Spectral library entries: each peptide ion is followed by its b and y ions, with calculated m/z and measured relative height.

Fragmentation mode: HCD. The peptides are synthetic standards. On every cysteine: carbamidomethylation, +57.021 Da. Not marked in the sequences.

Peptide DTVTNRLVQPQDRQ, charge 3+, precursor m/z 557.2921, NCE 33
147.076 0.340 y1 | 217.082 0.450 b2 | 303.178 0.240 y2 |
316.150 0.030 b3 | 322.162 0.380 y5++ | 344.175 0.100 b6++ |
400.717 0.030 b7++ | 417.198 0.030 b4 | 418.204 0.100 y3 |
450.251 0.010 b8++ | 546.263 0.090 y4 | 570.318 0.040 y9++ |
627.339 0.200 y10++ | 643.316 0.880 y5 | 677.863 1.000 y11++ |
687.342 0.070 b6 | 727.397 0.630 y12++ | 771.374 0.110 y6 |
800.426 0.080 b7 | 870.443 0.030 y7 | 899.495 0.110 b8 |
983.527 0.020 y8 | 1027.553 0.050 b9

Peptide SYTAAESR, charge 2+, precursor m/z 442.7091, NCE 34
175.119 0.262 y1 | 251.103 0.180 b2 | 262.151 0.394 y2 |
352.150 0.033 b3 | 391.194 0.098 y3 | 462.231 0.377 y4 |
533.268 0.508 y5 | 634.315 1.000 y6

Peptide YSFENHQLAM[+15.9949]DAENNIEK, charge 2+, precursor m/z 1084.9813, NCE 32
147.113 0.463 y1 | 251.103 0.171 b2 | 276.155 0.683 y2 |
389.239 0.366 y3 | 503.282 0.366 y4 | 527.214 0.073 b4 |
617.325 0.585 y5 | 676.782 0.219 b11++ | 712.301 0.146 b12++ |
746.368 0.293 y6 | 764.857 0.195 y13++ | 776.822 0.073 b13++ |
778.315 0.756 b6 | 817.405 0.610 y7 | 821.878 0.195 y14++ |
833.844 0.098 b14++ | 890.865 0.171 b15++ | 906.374 1.000 b7 |
932.432 0.342 y8 | 947.407 0.098 b16++ | 959.934 0.073 y16++ |
1003.450 0.146 y17++ | 1019.458 0.708 b8 | 1079.467 0.195 y9 |
1090.495 0.634 b9 | 1150.505 0.366 y10 | 1237.531 0.171 b10 |
1263.589 0.439 y11 | 1352.558 0.195 b11 | 1391.647 0.171 y12 |
1423.595 0.098 b12 | 1552.637 0.171 b13 | 1780.723 0.146 b15

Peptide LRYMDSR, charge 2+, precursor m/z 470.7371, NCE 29
175.119 0.050 y1 | 262.151 1.000 y2 | 270.192 0.040 b2 |
377.178 0.010 y3 | 414.195 0.010 y6++ | 433.256 0.010 b3 |
508.218 0.020 y4 | 564.296 0.020 b4 | 671.282 0.120 y5 |
679.323 0.780 b5 | 766.355 0.030 b6

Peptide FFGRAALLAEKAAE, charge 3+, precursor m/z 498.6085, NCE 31
148.060 0.170 y1 | 219.098 0.080 y2 | 295.144 0.060 b2 |
309.658 0.040 y6++ | 325.674 0.070 b6++ | 366.200 0.030 y7++ |
382.216 0.220 b7++ | 418.230 0.290 y4 | 508.267 0.080 b4 |
547.272 0.280 y5 | 579.304 0.040 b5 | 600.341 0.540 y12++ |
618.309 0.740 y6 | 638.364 0.060 b12++ | 650.341 0.550 b6 |
673.875 0.280 y13++ | 731.393 0.170 y7 | 763.425 1.000 b7 |
876.509 0.150 b8 | 947.546 0.040 b9

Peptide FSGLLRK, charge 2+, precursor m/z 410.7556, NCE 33
147.113 0.060 y1 | 235.108 0.100 b2 | 265.195 0.030 y4++ |
292.129 0.020 b3 | 293.705 0.080 y5++ | 303.214 0.050 y2 |
337.221 0.190 y6++ | 416.298 0.180 y3 | 529.382 0.080 y4 |
586.404 0.730 y5 | 673.436 1.000 y6

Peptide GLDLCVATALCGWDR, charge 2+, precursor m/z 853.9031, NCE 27
171.113 0.060 b2 | 175.119 0.080 y1 | 286.140 0.340 b3 |
290.146 0.060 y2 | 399.224 0.120 b4 | 476.225 0.030 y3 |
533.247 0.150 y4 | 559.254 0.130 b5 | 654.795 0.020 y11++ |
658.323 0.140 b6 | 693.277 0.260 y5 | 711.337 0.050 y12++ |
729.360 0.090 b7 | 806.361 0.340 y6 | 825.392 0.090 y14++ |
830.408 0.030 b8 | 877.398 0.360 y7 | 901.445 0.040 b9 |
978.446 0.620 y8 | 1049.483 1.000 y9 | 1148.552 0.550 y10 |
1174.559 0.020 b11 | 1308.582 0.460 y11 | 1421.666 0.060 y12 |
1536.693 0.020 y13

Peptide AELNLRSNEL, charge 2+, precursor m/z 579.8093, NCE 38
132.102 0.200 y1 | 201.087 0.870 b2 | 314.171 0.050 b3 |
544.291 0.060 y9++ | 618.321 0.300 y5 | 731.405 0.380 y6 |
784.431 0.050 b7 | 845.448 1.000 y7 | 898.474 0.140 b8 |
958.532 0.840 y8 | 1027.517 0.080 b9 | 1087.574 0.050 y9